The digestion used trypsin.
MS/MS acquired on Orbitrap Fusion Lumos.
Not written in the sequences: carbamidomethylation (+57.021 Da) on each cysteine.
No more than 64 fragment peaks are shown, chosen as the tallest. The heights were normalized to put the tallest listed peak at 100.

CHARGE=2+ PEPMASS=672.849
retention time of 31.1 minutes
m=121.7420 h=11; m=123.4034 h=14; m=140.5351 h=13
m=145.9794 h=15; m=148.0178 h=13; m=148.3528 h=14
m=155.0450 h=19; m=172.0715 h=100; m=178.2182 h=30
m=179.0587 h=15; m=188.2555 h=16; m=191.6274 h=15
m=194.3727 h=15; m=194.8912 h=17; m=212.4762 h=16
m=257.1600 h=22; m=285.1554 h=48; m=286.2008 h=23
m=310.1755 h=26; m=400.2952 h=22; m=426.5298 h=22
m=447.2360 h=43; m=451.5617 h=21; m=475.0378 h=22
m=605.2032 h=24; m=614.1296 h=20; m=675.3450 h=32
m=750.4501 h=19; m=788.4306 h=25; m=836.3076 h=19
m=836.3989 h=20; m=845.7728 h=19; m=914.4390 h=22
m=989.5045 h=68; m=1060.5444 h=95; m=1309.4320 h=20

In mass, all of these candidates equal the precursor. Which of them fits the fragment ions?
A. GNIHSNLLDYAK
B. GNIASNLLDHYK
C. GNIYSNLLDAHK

Selected: B, GNIASNLLDHYK.

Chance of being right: 99%
What each peak is: 155.0450 = b2-NH3; 172.0715 = b2; 257.1600 = a3; 285.1554 = b3; 310.1755 = y2; 447.2360 = y3; 675.3450 = y5; 788.4306 = y6; 989.5045 = y8; 1060.5444 = y9